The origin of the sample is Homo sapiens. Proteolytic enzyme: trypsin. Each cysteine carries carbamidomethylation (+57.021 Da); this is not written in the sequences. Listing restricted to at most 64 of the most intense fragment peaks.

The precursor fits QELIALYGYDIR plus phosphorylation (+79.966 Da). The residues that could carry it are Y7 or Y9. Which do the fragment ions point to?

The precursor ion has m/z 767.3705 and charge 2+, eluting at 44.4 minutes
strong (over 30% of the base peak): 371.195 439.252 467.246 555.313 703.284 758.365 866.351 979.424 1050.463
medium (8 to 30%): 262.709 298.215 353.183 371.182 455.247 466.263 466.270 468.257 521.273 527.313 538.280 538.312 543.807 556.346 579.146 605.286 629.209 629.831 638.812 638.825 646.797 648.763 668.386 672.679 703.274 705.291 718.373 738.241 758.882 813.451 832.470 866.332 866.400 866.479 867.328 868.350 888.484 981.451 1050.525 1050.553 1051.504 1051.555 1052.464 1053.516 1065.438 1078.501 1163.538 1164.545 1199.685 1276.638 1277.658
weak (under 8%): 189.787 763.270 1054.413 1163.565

The fragment evidence, y5 at 703.284 and b8 at 888.484, agrees with Y9 but not with Y7. The modification is on Y9: QELIALYGY(+79.97)DIR.

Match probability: 99%
Peak labels: 703.28 (y5) | 866.35 (y6) | 979.42 (y7) | 1050.46 (y8) | 1163.54 (y9) | 1276.64 (y10) | 638.83 (y10++) | 371.20 (b3) | 555.31 (b5) | 668.39 (b6) | 888.48 (b8) | 353.18 (b3-H2O) | 466.26 (b4-H2O) | 467.25 (b4-NH3) | 538.28 (b5-NH3) | 813.45 (b7-H2O) | 718.37 (prec-H3PO4++) | 758.37 (prec-H2O++) | 298.22 (int(LIA)) | 579.15 (int(YGY(+79.97)D)) | 1164.55 (y9 13C)